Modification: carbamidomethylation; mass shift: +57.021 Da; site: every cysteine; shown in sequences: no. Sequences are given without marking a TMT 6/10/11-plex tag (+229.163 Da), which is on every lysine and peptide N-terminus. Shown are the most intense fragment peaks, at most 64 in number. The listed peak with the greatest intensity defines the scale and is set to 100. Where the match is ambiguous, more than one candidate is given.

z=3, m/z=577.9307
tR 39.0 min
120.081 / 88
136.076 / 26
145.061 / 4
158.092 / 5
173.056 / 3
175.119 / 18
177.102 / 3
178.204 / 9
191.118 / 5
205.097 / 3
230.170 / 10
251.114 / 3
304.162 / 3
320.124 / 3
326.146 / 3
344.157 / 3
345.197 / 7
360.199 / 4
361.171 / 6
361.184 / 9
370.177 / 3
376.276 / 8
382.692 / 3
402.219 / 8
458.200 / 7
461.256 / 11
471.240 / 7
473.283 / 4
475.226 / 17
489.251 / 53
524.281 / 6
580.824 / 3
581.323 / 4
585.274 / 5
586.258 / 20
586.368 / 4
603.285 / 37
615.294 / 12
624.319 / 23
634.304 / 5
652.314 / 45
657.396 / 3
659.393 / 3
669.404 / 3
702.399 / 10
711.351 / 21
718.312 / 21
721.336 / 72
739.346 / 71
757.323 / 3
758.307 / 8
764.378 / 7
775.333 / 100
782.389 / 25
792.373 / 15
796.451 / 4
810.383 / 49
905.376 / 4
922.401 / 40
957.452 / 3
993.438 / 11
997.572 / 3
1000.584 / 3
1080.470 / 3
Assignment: DGSYSAFGDQNGER
Reliability: confident, 99%
Could also be: -
Modifications: only the fixed ones
Calculated mass: 1730.7699 Da
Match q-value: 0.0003
Neutral mass: 1730.770 Da
Peak labels: 175.119 (y(1)+); 304.162 (y(2)+); 361.184 (y(3)+); 475.226 (y(4)+); 603.285 (y(5)+); 718.312 (y(6)+); 775.333 (y(7)+); 922.401 (y(8)+); 993.438 (y(9)+); 1080.470 (y(10)+); 345.197 (b(1)+); 402.219 (b(2)+); 489.251 (b(3)+); 652.314 (b(4)+); 739.346 (b(5)+); 810.383 (b(6)+); 957.452 (b(7)+); 158.092 (y(1)-NH3+); 344.157 (y(3)-NH3+); 458.200 (y(4)-NH3+); 585.274 (y(5)-H2O+); 586.258 (y(5)-NH3+); 757.323 (y(7)-H2O+); 758.307 (y(7)-NH3+); 905.376 (y(8)-NH3+); 471.240 (b(3)-H2O+); 634.304 (b(4)-H2O+); 721.336 (b(5)-H2O+); 792.373 (b(6)-H2O+); 461.256 (a(3)+); 624.319 (a(4)+); 711.351 (a(5)+); 782.389 (a(6)+); 145.061 (internal GS); 173.056 (internal GD); 177.102 (internal FG-CO); 205.097 (internal FG); 320.124 (internal FGD); 120.081 (immonium F); 136.076 (immonium Y); 230.170 (intact tag)

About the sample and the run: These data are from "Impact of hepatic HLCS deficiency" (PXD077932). Sample source (organism): Mus musculus. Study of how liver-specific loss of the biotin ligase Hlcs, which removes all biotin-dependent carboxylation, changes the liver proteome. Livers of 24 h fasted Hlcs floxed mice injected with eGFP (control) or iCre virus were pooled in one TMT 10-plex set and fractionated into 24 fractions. The sample: run type: fraction series; material: liver; genotype: Hlcs floxed; time: 24 h fasted; tmt mix: eGFP-injected control and iCre-injected Hlcs liver knockout; fraction: 8. enzyme=trypsin. Tandem mass spectra were obtained on Orbitrap Fusion Lumos by means of HCD fragmentation.